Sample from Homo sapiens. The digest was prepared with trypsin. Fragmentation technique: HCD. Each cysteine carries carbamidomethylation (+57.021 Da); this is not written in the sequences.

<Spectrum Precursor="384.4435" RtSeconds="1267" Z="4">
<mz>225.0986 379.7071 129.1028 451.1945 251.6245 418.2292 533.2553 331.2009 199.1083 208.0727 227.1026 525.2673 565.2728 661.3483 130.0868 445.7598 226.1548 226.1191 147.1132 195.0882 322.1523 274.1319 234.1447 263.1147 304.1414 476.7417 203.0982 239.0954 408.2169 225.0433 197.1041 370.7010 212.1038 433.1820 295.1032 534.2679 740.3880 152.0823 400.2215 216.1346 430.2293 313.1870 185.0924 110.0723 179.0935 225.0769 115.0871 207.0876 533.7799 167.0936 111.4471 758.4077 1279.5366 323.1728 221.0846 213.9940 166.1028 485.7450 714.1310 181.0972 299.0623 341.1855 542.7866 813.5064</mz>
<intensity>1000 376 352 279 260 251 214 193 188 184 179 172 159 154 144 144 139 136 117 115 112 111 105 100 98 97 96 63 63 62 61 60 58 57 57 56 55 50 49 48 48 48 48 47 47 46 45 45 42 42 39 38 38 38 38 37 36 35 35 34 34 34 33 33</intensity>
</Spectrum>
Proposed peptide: SHPEPQTPKDSPSK
How sure: almost certain, 99%
Monoisotopic mass: 1533.7423 Da
Precursor mass error: +1.7 ppm
Matched intensity: 71%
Protein match: Trans-Golgi network integral membrane protein 2 (TGOLN2, O43493)
Stretches of unproven order: S1-H2, P5-Q6
Peaks accounted for: immonium H 110.07, y1-H2O 129.10, y1-NH3 130.09, y1 147.11, y3++ 166.10, TP-H2O internal 181.10, SP internal 185.09, a2 197.10, TP internal 199.11, b2-H2O 207.09, y2-H2O 216.13, b2 225.10, PQ internal 226.12, PK internal 226.15, PE internal 227.10, y2 234.14, b3-H2O 304.14, y3-H2O 313.19, b3 322.15, y3 331.20, PKD internal 341.19, y7-H2O++ 370.70, y7++ 379.71, y4-H2O 400.22, y4 418.23, y8++ 430.23, b4-H2O 433.18, b4 451.19, y9-NH3++ 485.75, PKDSP internal 525.27, y5 533.26, y10-H2O++ 533.78, y10-NH3++ 534.27, y10++ 542.79, y6 661.35, y7-H2O 740.39, y7 758.41